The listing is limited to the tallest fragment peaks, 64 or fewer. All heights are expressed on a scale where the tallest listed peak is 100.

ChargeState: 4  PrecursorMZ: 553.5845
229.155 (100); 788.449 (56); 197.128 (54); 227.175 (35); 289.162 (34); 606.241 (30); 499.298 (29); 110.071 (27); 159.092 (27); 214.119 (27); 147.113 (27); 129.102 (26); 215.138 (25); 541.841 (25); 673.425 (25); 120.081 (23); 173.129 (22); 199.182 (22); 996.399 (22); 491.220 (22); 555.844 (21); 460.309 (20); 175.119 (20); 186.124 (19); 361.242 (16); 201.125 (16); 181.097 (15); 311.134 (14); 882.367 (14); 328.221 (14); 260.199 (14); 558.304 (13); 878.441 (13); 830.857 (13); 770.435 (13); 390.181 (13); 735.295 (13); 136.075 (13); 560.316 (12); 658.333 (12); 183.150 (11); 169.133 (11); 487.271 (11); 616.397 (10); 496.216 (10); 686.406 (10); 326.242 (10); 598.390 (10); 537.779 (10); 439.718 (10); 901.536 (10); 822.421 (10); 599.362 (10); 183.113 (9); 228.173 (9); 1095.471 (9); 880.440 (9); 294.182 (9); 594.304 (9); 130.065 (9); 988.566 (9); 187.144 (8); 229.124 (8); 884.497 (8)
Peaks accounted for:
147.113 → y1 +K
260.199 → y2 +I
361.242 → y3 +T
460.309 → y4 +V
616.397 → y6 +GV
673.425 → y7 +G
788.449 → y8 +N(deam)
901.536 → y9 +L
988.566 → y10 +S
228.173 → b2 +KV
487.271 → b5 +AGM
558.304 → b6 +A
686.406 → b7 +K
884.497 → b9 +PT
499.298 → b10++ +L
555.844 → b11++ +I
129.102 → y1-H2O
598.390 → y6-H2O
770.435 → y8-H2O
599.362 → y12-NH3++
214.119 → int GGV
328.221 → int TLI
Plausible peptides:
  KVAGMAKPTLIISLN(deam)GGVVTIK: near certain, 99%
PTMs: deamidation on N15
Formula: C100H179N25O28S
Explained intensity: 33%
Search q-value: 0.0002
Measured neutral mass: 2210.309 Da
Order not fixed by the main ion series: K1-V2, A3-M5, P8-T9, G17-V18

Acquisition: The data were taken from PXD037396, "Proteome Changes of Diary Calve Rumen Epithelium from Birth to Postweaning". Source species: Bos taurus. Sample conditions: strain: Holstein; material: rumen epithelium. Digestion: trypsin. The mass spectrometer used was Q Exactive HF, with HCD as the fragmentation method.